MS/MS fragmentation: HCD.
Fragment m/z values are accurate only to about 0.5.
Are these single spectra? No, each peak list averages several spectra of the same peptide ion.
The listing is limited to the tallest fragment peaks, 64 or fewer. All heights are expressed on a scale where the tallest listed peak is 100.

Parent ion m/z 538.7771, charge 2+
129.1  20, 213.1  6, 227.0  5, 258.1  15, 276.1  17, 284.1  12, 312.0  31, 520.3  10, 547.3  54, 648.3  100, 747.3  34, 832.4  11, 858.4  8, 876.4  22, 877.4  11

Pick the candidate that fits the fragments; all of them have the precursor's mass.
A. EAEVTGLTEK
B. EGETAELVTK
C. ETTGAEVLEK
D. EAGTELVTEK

EAEVTGLTEK, choice A.

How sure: 99%
Peak annotations:
129.1	y1-H2O
258.1	y2-H2O
276.1	y2
312.0	b3-H2O
547.3	y5
648.3	y6
747.3	y7
858.4	y8-H2O
876.4	y8
877.4	y8 13C